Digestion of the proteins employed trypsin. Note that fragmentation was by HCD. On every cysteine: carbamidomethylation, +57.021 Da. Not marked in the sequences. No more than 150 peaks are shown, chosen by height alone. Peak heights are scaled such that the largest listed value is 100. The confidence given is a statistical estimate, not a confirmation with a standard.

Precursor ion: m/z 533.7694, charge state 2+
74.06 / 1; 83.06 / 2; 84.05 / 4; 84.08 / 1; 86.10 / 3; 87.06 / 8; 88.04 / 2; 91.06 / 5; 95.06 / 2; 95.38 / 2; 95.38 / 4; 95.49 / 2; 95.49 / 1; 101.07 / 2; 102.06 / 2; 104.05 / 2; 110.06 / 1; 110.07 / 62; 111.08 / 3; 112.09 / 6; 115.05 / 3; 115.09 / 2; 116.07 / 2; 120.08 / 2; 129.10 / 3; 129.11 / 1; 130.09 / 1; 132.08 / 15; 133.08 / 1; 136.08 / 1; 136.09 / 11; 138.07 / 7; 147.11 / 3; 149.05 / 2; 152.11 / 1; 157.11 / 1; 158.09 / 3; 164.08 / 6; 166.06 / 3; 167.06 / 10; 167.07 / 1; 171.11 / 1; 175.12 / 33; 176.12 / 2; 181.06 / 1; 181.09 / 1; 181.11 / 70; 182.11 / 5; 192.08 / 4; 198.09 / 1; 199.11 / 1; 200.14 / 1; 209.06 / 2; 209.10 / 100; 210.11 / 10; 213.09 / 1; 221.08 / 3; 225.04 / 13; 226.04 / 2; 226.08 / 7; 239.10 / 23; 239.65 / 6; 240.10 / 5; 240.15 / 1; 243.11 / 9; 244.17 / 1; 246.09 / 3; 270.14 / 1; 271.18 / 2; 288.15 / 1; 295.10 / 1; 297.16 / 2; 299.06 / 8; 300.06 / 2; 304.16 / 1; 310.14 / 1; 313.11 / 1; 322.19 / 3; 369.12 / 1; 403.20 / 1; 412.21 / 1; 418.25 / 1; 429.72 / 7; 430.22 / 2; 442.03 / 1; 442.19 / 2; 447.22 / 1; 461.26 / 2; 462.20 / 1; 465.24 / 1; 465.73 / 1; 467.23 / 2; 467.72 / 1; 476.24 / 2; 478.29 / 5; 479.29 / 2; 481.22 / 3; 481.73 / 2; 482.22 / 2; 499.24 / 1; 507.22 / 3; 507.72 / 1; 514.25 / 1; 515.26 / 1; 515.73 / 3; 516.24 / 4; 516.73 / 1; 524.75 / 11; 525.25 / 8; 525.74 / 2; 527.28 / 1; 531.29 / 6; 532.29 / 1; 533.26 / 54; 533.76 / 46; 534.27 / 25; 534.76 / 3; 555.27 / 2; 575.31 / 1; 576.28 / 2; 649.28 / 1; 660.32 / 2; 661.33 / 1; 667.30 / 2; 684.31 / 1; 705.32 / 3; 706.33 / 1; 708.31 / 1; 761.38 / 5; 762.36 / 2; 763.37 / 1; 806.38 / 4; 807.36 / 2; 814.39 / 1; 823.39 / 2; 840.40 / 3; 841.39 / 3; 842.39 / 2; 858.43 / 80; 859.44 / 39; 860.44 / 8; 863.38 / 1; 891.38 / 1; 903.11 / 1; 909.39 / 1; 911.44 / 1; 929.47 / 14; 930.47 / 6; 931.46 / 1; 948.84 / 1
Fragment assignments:
  175.12 y1
  304.16 y2
  531.29 y4
  761.38 y6
  858.43 y7
  429.72 y7++
  929.47 y8
  465.24 y8++
  209.10 b2
  157.11 y1-H2O
  158.09 y1-NH3
  288.15 b3-H2O
  181.11 a2
  171.11 internal-PT-CO
  199.11 internal-PT
  270.14 internal-APT
  442.19 internal-PTEN
  555.27 internal-PTENL
  74.06 immonium T
  84.05 immonium E-H2O
  86.10 immonium L/I
  87.06 immonium N
  102.06 immonium E
  110.07 immonium H
  112.09 immonium R-NH3
  129.11 immonium R
  111.08 immonium H 13C
  176.12 y1 13C
  182.11 a2 13C
  210.11 b2 13C
  430.22 y7++ 13C
  465.73 y8++ 13C
  532.29 y4 13C
  859.44 y7 13C
  860.44 y7 13C2
  930.47 y8 13C
Likeliest peptide: HAPTENLER (0.99)
Modified residues: none
Monoisotopic mass: 1065.5203 Da
Precursor mass error: +3.7 ppm
Share of listed intensity explained: 53%
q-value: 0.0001
Neutral mass: 1065.524 Da
Residues whose order the peaks leave open: T4-E5, N6-L7